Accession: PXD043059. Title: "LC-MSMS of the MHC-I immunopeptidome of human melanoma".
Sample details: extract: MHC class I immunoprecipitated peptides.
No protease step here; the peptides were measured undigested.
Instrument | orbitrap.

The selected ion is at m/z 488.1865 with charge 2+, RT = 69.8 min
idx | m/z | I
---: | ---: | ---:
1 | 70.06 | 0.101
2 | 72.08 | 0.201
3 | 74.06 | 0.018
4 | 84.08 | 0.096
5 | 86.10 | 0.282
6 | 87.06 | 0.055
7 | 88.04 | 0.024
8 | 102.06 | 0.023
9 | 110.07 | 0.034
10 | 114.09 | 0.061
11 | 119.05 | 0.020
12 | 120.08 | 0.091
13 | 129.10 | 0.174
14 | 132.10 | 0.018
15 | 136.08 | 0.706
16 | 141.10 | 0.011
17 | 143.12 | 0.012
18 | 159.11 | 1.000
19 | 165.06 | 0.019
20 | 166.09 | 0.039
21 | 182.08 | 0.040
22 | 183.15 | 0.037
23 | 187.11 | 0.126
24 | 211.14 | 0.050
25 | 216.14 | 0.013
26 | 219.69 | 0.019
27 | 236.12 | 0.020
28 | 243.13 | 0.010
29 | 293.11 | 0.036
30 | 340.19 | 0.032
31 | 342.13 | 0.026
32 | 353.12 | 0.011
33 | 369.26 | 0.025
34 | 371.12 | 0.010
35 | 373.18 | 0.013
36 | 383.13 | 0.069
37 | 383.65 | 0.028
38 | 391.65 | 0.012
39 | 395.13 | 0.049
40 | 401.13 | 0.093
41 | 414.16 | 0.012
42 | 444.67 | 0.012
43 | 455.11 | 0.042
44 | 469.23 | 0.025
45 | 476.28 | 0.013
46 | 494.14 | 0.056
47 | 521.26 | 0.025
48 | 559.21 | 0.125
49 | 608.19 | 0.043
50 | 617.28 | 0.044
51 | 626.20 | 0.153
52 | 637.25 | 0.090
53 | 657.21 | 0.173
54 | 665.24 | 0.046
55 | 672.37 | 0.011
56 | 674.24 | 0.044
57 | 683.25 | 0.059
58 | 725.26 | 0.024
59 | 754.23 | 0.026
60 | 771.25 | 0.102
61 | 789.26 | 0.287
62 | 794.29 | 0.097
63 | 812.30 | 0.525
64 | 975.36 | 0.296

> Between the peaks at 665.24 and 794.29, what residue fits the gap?
A gap of 129.05 fits glutamate (E), residue mass 129.04.

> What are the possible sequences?
VSDTDM(ox)EY
How sure: 0.95

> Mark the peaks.
m/z 182.08: y1+ +Y
m/z 674.24: y5+
m/z 789.26: y6+ +D
m/z 187.11: b2+ +VS
m/z 665.24: b6+
m/z 794.29: b7+ +E
m/z 293.11: y2-H2O+
m/z 725.26: y6-CH4SO+
m/z 771.25: y6-H2O+
m/z 812.30: y7-CH4SO+
m/z 159.11: a2+
m/z 637.25: a6+
m/z 975.36: precursor+
m/z 72.08: immonium V
m/z 74.06: immonium T
m/z 88.04: immonium D
m/z 102.06: immonium E
m/z 136.08: immonium Y

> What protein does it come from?
Gamma-aminobutyric acid receptor subunit alpha-2 (GABRA2, P47869), residues 80 to 87; the same sequence is also encoded elsewhere (other genes: 1).

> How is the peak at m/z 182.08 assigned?
mz=182.08; ion=y1+; description=the last residue (Y), charge 1+

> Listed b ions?
b2, b6 and b7.